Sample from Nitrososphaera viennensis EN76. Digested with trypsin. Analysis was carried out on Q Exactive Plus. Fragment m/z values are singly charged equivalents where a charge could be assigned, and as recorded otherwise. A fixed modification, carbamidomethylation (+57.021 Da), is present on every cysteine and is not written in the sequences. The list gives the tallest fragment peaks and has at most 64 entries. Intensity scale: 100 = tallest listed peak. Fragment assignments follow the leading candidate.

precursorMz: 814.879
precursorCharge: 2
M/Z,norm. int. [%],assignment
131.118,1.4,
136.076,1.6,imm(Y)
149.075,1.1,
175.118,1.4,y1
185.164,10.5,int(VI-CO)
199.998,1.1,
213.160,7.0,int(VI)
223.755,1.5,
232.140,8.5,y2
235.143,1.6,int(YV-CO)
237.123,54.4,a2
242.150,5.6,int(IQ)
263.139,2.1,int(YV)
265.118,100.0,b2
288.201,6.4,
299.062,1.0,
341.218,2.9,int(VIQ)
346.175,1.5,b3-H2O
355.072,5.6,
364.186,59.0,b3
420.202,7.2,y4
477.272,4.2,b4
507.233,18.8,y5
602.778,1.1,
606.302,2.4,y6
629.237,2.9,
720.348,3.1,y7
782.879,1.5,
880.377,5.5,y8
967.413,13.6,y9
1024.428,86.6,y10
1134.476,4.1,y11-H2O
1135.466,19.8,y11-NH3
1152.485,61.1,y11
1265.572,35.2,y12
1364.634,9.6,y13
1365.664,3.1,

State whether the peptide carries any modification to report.
No, nothing to report.

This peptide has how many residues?
Peptide length = 15 residues.

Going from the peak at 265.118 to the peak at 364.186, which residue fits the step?
Here the gap is 99.068, a match for valine (V) with its residue mass of 99.068.

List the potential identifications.
TYVIQGSCNVSGMGR
Posterior probability: 0.99

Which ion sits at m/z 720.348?
That's y7 at m/z 720.348, in other words the last 7 residues (NVSGMGR), charge 1+.

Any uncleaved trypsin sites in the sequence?
None.

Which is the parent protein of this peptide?
Putative glyceraldehyde-3-phosphate dehydrogenase, phosphorylating (gap, A0A060HNE8), residues 169 to 183.